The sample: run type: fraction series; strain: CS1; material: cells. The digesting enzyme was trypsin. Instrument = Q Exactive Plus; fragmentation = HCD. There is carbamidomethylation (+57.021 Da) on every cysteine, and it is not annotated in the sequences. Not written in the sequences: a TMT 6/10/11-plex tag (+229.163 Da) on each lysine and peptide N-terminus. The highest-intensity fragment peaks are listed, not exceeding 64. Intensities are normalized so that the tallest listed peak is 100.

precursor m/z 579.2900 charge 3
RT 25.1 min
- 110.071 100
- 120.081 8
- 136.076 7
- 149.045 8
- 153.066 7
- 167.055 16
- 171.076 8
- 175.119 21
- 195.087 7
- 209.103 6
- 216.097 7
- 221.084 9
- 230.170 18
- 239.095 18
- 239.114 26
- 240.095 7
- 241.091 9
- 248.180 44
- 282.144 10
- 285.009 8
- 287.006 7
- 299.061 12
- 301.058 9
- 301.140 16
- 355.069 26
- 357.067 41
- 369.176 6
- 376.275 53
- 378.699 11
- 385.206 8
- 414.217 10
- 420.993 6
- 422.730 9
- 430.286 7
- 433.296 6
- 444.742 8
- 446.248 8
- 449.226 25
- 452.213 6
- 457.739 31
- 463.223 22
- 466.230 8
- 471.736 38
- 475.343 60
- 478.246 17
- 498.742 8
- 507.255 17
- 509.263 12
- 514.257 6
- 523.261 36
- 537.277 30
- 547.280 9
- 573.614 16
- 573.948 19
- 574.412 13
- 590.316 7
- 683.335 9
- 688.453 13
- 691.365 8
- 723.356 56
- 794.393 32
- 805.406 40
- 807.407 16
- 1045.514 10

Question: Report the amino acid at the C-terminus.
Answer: It is arginine (R).

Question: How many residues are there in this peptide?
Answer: The peptide is 13 residues long.

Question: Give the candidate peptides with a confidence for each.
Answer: TVCTNHAWGSAFR (confident)

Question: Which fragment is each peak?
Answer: 110.071 (Imm-H), 120.081 (Imm-F), 175.119 (y1), 209.103 (int(HA)), 216.097 (int(TN)), 230.170 (cleaved tag), 430.286 (b2), 466.230 (y8^2), 471.736 (b6^2), 498.742 (b7-17^2), 507.255 (b7^2), 537.277 (y5), 573.614 (precursor-17^3), 573.948 (precursor-17^3+i), 590.316 (b3), 691.365 (b4), 723.356 (y6), 794.393 (y7), 805.406 (b5)

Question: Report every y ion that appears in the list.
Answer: y1, y5, y6, y7 and y8.

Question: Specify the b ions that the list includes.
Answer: b2, b3, b4, b5, b6 and b7.

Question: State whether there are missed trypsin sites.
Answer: None were missed.

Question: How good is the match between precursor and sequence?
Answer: Calculated m/z: 579.2894; error: +1.1 ppm.